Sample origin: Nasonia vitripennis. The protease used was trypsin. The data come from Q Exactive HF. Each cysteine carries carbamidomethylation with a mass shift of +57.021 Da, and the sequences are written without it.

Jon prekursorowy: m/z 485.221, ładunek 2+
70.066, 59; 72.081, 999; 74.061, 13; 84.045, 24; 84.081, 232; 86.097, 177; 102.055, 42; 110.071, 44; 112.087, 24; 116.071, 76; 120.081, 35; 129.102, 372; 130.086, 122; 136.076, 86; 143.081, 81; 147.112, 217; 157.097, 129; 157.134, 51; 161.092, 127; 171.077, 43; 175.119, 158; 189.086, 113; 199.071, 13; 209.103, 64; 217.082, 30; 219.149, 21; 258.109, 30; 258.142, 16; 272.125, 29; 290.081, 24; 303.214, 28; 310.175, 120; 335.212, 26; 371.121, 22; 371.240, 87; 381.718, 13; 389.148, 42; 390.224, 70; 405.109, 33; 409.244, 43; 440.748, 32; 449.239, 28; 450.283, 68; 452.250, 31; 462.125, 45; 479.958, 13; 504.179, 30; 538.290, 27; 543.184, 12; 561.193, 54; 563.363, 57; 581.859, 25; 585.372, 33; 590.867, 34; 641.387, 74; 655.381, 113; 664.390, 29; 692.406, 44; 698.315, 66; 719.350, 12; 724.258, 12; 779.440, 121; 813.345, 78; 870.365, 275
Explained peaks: y1+ +K at 147.112, y2+ +Y at 310.175, y3+ +V at 409.244, y4+ +E at 538.290, y5+ +C at 698.315, y6+ +D at 813.345, y7+ +G at 870.365, b2+ +VG at 157.097, b3+ +D at 272.125, b5+ +CE at 561.193, y1-NH3+ at 130.086, b5-H2O+ at 543.184, a2+ at 129.102, int(CE) at 290.081, int(CEV) at 389.148, int(DCE) at 405.109, int(GDCE) at 462.125, imm V at 72.081, imm E-H2O at 84.045, imm K-NH3 at 84.081, imm E at 102.055, imm Y at 136.076
Proposed peptide: VGDCEVYK (99%)
Molecular formula: C41H64N10O15S
Calculated mass: 968.4273 Da
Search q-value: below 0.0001
Observed mass: 968.427 Da
Residues whose order the peaks leave open: none